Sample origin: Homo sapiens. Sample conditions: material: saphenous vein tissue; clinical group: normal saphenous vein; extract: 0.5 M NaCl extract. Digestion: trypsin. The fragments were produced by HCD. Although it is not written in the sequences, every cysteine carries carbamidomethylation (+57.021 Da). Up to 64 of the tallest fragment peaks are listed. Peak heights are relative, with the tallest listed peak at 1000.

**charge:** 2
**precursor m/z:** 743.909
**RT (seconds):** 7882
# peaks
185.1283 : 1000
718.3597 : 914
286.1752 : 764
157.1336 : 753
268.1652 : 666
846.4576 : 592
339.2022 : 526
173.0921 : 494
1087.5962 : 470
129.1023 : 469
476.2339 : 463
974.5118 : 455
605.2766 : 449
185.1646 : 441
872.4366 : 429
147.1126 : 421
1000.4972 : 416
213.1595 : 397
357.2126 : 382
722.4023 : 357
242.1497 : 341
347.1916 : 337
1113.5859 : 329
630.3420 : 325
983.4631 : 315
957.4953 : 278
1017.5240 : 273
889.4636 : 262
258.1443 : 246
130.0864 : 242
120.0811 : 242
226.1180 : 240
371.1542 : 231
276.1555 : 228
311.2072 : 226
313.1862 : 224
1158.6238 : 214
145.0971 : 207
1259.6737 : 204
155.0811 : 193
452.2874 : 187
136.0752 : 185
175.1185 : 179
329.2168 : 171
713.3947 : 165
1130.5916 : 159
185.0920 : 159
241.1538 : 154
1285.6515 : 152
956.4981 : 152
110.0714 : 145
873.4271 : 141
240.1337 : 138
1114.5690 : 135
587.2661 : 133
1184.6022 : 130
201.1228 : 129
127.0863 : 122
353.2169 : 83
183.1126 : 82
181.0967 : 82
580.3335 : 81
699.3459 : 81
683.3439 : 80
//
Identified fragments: 147.11: y1 +K, 276.16: y2 +E, 347.19: y3 +A, 476.23: y4 +E, 605.28: y5 +E, 718.36: y6 +L, 889.46: y7 +K[+43.0058], 1017.52: y8 +Q, 185.13: b2 +LA, 286.18: b3 +T, 357.21: b4 +A, 129.10: y1-H2O, 130.09: y1-NH3, 258.14: y2-H2O, 587.27: y5-H2O, 872.44: y7-NH3, 1000.50: y8-NH3, 1113.59: y9-NH3, 1285.65: y11-NH3, 268.17: b3-H2O, 339.20: b4-H2O, 452.29: b5-H2O, 157.13: a2, 329.22: a4, 145.10: int. AT-CO, 155.08: int. AT-H2O, 173.09: int. AT, 242.15: int. LQ, 313.19: int. ALQ
Top hit: LATALQK[+43.0058]LEEAEK [confident, 98%]
Modified residues: carbamylation on K7; Formula: C64H111N17O23; Backbone bonds with an ion: 11 of 12